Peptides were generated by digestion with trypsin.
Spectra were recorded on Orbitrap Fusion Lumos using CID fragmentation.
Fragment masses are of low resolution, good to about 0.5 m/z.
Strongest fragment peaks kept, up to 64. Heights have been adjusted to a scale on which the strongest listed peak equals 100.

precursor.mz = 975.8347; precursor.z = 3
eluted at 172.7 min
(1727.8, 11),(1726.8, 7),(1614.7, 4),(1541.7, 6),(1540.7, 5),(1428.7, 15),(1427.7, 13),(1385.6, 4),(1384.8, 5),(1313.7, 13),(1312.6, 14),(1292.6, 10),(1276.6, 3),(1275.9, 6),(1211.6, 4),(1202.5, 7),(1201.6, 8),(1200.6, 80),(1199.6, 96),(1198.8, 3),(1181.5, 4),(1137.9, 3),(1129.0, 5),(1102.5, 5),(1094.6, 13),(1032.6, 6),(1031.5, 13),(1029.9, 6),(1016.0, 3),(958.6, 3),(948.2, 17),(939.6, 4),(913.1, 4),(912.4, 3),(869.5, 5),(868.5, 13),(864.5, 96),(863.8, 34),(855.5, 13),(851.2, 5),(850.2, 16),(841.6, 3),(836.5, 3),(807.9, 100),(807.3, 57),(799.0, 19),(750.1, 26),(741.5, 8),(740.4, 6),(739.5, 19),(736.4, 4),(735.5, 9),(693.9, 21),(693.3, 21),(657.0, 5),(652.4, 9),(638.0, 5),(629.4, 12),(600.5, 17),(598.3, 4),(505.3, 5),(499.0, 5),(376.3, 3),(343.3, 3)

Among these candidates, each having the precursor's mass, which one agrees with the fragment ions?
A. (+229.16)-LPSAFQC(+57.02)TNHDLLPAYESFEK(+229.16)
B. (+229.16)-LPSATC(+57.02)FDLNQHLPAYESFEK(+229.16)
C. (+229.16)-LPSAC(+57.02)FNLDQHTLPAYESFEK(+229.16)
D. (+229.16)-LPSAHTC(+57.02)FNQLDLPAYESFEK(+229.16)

(+229.16)-LPSAHTC(+57.02)FNQLDLPAYESFEK(+229.16), candidate D. A count of matched b and y ions gives 27 for A, 24 for B, 24 for C and 32 for D.

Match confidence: confident, 99%
Marked peaks:
* 376.3 = y1
* 505.3 = y2
* 652.4 = y3
* 739.5 = y4
* 868.5 = y5
* 1031.5 = y6
* 1102.5 = y7
* 1199.6 = y8
* 600.5 = y8++
* 1312.6 = y9
* 657.0 = y9++
* 1427.7 = y10
* 1540.7 = y11
* 1292.6 = y20++
* 343.3 = b1
* 598.3 = b4
* 735.5 = b5
* 836.5 = b6
* 629.4 = b9++
* 693.3 = b10++
* 750.1 = b11++
* 807.3 = b12++
* 1726.8 = b13
* 863.8 = b13++
* 912.4 = b14++
* 948.2 = b15++
* 1211.6 = b19++
* 1275.9 = b20++
* 1181.5 = y8-H2O
* 736.4 = b5 13C
* 740.4 = y4 13C
* 869.5 = y5 13C
* 1032.6 = y6 13C
* 1200.6 = y8 13C
* 1313.7 = y9 13C
* 1428.7 = y10 13C